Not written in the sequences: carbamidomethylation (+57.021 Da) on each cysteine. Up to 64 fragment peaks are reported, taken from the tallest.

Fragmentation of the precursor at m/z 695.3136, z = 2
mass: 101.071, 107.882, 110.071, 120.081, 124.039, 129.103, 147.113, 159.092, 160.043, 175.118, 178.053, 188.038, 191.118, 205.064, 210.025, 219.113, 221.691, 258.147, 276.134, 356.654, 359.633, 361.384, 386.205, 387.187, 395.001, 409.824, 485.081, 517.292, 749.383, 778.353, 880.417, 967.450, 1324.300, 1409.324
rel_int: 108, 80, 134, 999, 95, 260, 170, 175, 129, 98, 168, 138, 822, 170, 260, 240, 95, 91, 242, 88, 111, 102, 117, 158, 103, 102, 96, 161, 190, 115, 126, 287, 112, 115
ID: AFGM(+15.99)SMMTIQEK (almost certain)
Modified residues: oxidation on M4
Elemental formula: C58H96N14O19S3
Precursor error: -0.9 ppm
Explained intensity: 64%
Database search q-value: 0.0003
From protein: Uncharacterized protein (LtaPh_2005600, A0A640KEI6)
Protein positions: 188-199
Organism: Leishmania tarentolae
Neutral mass: 1388.613 Da
Order not shown by the fragments: A1-F2, M7-T8, I9-E11
Ions assigned: 120.081 (immonium F), 191.118 (a2), 967.450 (y8), 129.103 (y1-H2O), 276.134 (b3), 219.113 (b2), 749.383 (y6), 147.113 (y1), 205.064 (GM(+15.99) internal), 517.292 (y4), 387.187 (y3-NH3), 880.417 (y7), 386.205 (y3-H2O), 101.071 (immonium Q), 258.147 (y2-H2O)

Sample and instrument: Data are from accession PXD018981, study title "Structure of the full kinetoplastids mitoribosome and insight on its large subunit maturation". Species in the dataset: Leishmania tarentolae and Trypanosoma cruzi cruzi. The proteins were cleaved with trypsin. Acquisition was done on Q Exactive.